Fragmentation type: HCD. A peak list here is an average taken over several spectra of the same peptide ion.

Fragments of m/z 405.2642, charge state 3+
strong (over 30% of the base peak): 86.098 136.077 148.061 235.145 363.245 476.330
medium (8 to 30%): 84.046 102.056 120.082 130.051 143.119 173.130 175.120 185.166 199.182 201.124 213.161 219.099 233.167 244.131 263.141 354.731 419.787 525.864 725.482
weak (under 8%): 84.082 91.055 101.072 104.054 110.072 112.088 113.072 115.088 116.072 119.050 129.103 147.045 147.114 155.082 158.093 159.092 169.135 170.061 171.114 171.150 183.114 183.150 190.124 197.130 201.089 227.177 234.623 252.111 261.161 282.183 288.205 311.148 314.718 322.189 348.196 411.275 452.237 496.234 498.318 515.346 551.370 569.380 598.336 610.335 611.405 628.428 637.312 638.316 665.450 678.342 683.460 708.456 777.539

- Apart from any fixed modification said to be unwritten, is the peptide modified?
  None to report.

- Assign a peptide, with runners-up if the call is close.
  YVILPLALRR (0.99)

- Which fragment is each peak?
  86.098 [imm(L/I)], 112.088 [imm(R-NH3)], 136.077 [imm(Y)], 158.093 [y1-NH3], 175.120 [y1], 185.166 [int. VI-CO], 199.182 [int. IL-CO], 213.161 [int. VI], 227.177 [int. IL], 235.145 [a2], 263.141 [b2], 282.183 [int. PLA], 314.718 [y5++], 354.731 [y6-NH3++], 363.245 [y6++], 411.275 [y7-NH3++], 419.787 [y7++], 476.330 [y8++], 498.318 [y4-NH3], 515.346 [y4], 525.864 [y9++], 551.370 [int. PLALR], 611.405 [y5-NH3], 628.428 [y5], 708.456 [y6-NH3], 725.482 [y6]

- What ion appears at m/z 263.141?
  The signal at m/z 263.141 corresponds to b2, namely the first 2 residues (YV), charge 1+.